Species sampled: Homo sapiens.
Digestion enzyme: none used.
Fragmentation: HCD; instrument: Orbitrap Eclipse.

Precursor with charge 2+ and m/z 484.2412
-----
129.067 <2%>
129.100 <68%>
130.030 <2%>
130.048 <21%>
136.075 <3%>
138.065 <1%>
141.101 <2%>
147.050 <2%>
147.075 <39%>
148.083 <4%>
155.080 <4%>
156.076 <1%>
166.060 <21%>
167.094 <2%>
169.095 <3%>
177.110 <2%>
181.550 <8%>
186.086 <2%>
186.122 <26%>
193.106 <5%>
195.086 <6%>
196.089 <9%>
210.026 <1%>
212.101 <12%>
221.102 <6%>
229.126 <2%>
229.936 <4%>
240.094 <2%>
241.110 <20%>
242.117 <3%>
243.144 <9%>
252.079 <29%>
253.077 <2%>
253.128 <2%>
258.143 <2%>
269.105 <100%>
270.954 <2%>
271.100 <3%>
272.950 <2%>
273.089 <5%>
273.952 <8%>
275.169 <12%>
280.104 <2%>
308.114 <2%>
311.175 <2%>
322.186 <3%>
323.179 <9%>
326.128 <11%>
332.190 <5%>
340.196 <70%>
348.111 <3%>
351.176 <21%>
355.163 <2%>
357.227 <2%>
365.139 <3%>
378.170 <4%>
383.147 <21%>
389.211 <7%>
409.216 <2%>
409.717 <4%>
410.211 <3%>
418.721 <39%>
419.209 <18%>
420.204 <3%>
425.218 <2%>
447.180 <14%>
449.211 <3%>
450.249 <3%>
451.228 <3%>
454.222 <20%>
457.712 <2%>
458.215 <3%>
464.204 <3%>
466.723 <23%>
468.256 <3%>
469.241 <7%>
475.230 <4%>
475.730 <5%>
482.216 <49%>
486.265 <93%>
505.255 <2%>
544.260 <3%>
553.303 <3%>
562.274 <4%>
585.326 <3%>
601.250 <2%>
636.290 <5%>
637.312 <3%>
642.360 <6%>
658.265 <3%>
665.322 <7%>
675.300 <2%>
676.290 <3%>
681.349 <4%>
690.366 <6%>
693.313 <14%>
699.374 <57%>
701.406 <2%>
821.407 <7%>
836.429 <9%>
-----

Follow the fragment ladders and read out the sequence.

With m/z 484.2412 and charge 2+, the precursor has a neutral mass of 966.468 Da.

Beginning at water plus a proton (19.018), read the y ions from the C-terminus:
y1 147.075: +128.057 = Q
y2 275.169: +128.094 = K
y3 332.190: +57.021 = G
y4 389.211: +57.021 = G
y5 486.265: +97.054 = P
y6 585.326: +99.061 = V
y7 642.360: +57.034 = G
y8 699.374: +57.014 = G
y9 836.429: +137.055 = H
Gap between the last y ion and the whole peptide (MH+): 131.05 = M

The b-ion series, read from the N-terminus, with a start of 1.007 (one proton):
b2 269.105: +268.098 = a gap that may be H + M (this step gives no order)
b3 326.128: +57.023 = G
b4 383.147: +57.019 = G
b5 482.216: +99.069 = V
b7 636.290: +154.074 = a gap that may be G + P (this step gives no order)
b8 693.313: +57.023 = G
b9 821.407: +128.094 = K
MH+ minus water minus the last b ion: 128.06 = Q

matched_peptide = MHGGVPGGKQ; calculated_mass = 966.471 Da.

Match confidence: very strong
Identified fragments:
130.048	y1-NH3
147.075	y1
155.080	int(PG)
186.122	int(GK)
195.086	int(HG)
212.101	int(PGG)
241.110	a2
243.144	int(GGK)
258.143	y2-NH3
269.105	b2
275.169	y2
308.114	b3-H2O
326.128	b3
332.190	y3
340.196	int(PGGK)
351.176	int(HGGV)
365.139	b4-H2O
383.147	b4
389.211	y4
410.211	y9-NH3++
418.721	y9++
454.222	a5
464.204	b5-H2O
469.241	y5-NH3
475.230	precursor-H2O++
475.730	precursor-NH3++
482.216	b5
486.265	y5
585.326	y6
636.290	b7
642.360	y7
675.300	b8-H2O
693.313	b8
699.374	y8
821.407	b9
836.429	y9